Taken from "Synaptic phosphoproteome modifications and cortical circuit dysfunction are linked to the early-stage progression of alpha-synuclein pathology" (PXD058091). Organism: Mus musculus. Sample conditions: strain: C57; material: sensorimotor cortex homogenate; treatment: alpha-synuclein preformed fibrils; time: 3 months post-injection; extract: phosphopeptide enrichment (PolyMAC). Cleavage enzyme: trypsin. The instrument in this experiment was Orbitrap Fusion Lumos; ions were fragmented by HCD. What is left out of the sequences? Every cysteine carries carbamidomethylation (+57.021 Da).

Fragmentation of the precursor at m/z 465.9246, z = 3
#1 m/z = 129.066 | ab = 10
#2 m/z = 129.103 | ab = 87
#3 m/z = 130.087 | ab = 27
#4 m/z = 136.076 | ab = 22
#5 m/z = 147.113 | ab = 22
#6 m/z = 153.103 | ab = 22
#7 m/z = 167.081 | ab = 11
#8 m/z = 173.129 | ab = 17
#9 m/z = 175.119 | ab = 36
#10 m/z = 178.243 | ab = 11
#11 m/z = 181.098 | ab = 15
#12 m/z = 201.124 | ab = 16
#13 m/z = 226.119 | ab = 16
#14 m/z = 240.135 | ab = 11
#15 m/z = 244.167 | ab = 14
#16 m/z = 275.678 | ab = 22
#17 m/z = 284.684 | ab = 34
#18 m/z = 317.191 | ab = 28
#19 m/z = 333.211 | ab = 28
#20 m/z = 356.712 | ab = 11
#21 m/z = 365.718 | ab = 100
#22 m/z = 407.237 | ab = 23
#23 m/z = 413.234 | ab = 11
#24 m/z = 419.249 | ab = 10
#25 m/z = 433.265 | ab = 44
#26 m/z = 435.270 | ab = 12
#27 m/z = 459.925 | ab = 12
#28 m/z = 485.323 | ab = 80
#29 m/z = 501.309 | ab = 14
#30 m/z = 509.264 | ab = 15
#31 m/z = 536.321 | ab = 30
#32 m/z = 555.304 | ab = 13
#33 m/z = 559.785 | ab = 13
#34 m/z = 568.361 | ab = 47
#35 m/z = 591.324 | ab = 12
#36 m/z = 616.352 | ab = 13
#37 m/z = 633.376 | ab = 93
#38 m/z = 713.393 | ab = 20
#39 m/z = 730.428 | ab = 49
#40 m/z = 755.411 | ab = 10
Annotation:
175.119  y1
435.270  y3
536.321  y4
633.376  y5
317.191  y5^2+
730.428  y6
365.718  y6^2+
201.124  b2
485.323  b4
616.352  y5-17
713.393  y6-17
356.712  y6-18^2+
407.237  y7-98^2+
568.361  b5-98
284.684  b5-98^2+
333.211  b6-98^2+
173.129  a2
433.265  p-98^3+
459.925  p-18^3+
Shortlist: {"LSRKT[Phospho]PPTLFR": "fairly high", "LS[Phospho]RKTPPTLFR": "very low"}
The site of the modification is ambiguous.
Formula: C60H103N18O18P
Precursor error: +6.0 ppm
Cleavages seen: 7 of 10
From protein: Phospholipid-transporting ATPase IB (Atp8a2, P98200)
Location: 1097-1107
Protein's organism: Mus musculus
Observed mass: 1394.752 Da